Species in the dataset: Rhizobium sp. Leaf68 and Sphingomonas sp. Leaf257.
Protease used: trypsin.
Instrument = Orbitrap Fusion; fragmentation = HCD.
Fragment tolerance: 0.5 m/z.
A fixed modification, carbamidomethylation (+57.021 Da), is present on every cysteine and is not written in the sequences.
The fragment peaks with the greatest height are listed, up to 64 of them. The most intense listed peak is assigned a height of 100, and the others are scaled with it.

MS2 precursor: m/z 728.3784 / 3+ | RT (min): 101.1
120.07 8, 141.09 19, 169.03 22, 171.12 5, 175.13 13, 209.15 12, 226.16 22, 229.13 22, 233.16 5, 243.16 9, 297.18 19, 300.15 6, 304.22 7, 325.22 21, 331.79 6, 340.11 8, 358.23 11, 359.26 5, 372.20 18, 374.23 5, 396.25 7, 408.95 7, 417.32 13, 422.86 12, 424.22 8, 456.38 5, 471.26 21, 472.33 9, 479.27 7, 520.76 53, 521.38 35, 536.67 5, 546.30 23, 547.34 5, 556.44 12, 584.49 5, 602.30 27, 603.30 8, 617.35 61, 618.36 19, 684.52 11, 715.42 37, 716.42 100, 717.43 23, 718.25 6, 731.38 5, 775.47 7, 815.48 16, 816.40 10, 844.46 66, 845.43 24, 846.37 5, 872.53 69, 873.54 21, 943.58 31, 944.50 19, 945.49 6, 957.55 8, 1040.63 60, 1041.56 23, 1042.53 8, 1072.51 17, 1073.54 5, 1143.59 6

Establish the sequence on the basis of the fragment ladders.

The precursor is at m/z 728.3784, its charge is 3+, and its neutral mass is 2182.113 Da.

We read the y series from the C-terminus, starting from water plus a proton (19.018):
y1 175.13: +156.11 = R
y2 304.22: +129.09 = E
y3 417.32: +113.10 = L/I
y4 546.30: +128.98 = E
y5 617.35: +71.05 = A
y6 716.42: +99.07 = V
y7 815.48: +99.06 = V
y8 872.53: +57.05 = G
y9 943.58: +71.05 = A
y10 1040.63: +97.05 = P
Remainder from the last y ion to MH+: 1142.49 = a stretch that the mass alone does not identify

b ladder as read from the N-terminus, with a proton (1.007) as the base:
b2 209.15: +208.14 = perhaps A + H (order unknown)
b3 372.20: +163.05 = Y
b4 471.26: +99.06 = V
b5 602.30: +131.04 = M
b6 715.42: +113.12 = L/I
b7 844.46: +129.04 = E
b8 957.55: +113.09 = L/I
b9 1072.51: +114.96 = D
b10 1143.59: +71.08 = A

Partial sequence: [208.14]YVMLELDAPAGVVAELER. L is written for L/I.

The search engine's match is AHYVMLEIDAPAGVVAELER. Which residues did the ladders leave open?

- AH: calculated 208.096, observed 208.14
Calculated mass 2182.109 Da; observed 2182.113 Da.

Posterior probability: 0.99
Fragment assignments:
- y1+, 175.13
- b2+, 209.15
- y2+, 304.22
- b6++, 358.23
- b3+, 372.20
- y3+, 417.32
- b7++, 422.86
- b4+, 471.26
- b4+ iso1, 472.33
- b8++, 479.27
- y10++, 520.76
- y4+, 546.30
- y11++, 556.44
- b5+, 602.30
- b5+ iso1, 603.30
- y5+, 617.35
- y5+ iso1, 618.36
- b6+, 715.42
- y6+, 716.42
- y6+ iso1, 717.43
- y7+, 815.48
- y7+ iso1, 816.40
- b7+, 844.46
- b7+ iso1, 845.43
- y8+, 872.53
- y8+ iso1, 873.54
- y9+, 943.58
- y9+ iso1, 944.50
- b8+, 957.55
- y10+, 1040.63
- y10+ iso1, 1041.56
- b9+, 1072.51
- b9+ iso1, 1073.54
- b10+, 1143.59